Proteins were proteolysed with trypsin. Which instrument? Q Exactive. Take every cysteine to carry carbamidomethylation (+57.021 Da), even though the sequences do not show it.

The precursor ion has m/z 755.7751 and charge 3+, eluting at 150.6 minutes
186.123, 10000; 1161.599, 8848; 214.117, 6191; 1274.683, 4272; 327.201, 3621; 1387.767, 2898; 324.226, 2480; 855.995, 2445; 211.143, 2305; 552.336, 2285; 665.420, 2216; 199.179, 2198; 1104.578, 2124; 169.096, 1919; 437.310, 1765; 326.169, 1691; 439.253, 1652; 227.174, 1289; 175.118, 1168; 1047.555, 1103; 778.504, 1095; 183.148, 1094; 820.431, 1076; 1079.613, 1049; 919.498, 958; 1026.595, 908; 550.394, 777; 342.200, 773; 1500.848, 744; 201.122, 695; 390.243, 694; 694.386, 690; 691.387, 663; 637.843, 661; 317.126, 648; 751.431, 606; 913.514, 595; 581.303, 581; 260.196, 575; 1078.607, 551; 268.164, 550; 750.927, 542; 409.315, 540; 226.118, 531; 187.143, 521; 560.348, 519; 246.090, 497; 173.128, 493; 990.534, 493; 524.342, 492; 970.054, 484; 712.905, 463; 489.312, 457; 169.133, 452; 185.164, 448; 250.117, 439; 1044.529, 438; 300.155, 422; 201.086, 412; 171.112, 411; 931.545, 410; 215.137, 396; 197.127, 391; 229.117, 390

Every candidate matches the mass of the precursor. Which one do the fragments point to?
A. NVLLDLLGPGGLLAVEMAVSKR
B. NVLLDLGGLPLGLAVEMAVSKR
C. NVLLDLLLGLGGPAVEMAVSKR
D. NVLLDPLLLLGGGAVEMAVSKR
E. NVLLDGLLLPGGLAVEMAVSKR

It's D: NVLLDPLLLLGGGAVEMAVSKR.

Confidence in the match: confident
Identified fragments: 171.11 = LG internal, 175.12 = y(1), 183.15 = PL-CO internal, 186.12 = a(2), 199.18 = LL-CO internal, 201.12 = LD-CO internal, 211.14 = PL internal, 214.12 = b(2), 227.17 = LL internal, 229.12 = LD internal, 300.16 = AVE internal, 324.23 = PLL internal, 326.17 = LDP internal, 327.20 = b(3), 342.20 = LLD internal, 390.24 = y(3), 437.31 = PLLL internal, 439.25 = LLDP internal, 489.31 = y(4), 550.39 = PLLLL internal, 560.35 = y(5), 581.30 = y(12)^2+, 637.84 = y(13)^2+, 691.39 = y(6), 694.39 = y(14)^2+, 750.93 = y(15)^2+, 751.43 = y(15)^2+ 13C, 820.43 = y(7), 856.00 = y(17)^2+, 913.51 = y(18)^2+, 919.50 = y(8), 970.05 = y(19)^2+, 990.53 = y(9), 1026.60 = y(20)^2+, 1047.56 = y(10), 1104.58 = y(11), 1161.60 = y(12), 1274.68 = y(13), 1387.77 = y(14), 1500.85 = y(15)